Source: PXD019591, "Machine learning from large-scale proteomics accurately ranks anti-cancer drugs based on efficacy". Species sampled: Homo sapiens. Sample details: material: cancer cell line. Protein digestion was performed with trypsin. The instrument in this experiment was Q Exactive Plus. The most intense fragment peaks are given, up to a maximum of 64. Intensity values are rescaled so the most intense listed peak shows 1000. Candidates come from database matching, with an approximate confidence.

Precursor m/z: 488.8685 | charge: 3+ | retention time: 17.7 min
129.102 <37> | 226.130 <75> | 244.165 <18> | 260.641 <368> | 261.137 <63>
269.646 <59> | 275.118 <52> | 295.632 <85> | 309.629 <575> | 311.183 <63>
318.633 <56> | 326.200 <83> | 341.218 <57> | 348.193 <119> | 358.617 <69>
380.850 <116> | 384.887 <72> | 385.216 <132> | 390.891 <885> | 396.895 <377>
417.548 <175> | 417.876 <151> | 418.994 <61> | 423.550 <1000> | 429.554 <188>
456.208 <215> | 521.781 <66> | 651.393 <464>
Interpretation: S[Phospho]RS[Phospho]RS[Phospho]PGRPPK [0.98]
Modifications: phosphorylation on S1, phosphorylation on S3 and phosphorylation on S5
Matched intensity: 19%
Cleavages seen: 3 of 10
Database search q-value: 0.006
Observed mass: 1463.584 Da
Residues whose order the peaks leave open: S1-S5, P6-R8, P10-K11
Ion assignments: 129.102 is y1-H2O, 226.130 is b2-H3PO4, 244.165 is y2, 275.118 is b4-H3PO4++, 326.200 is y6++, 341.218 is y3, 358.617 is b5-H3PO4++, 456.208 is p-H3PO4+++, 651.393 is y6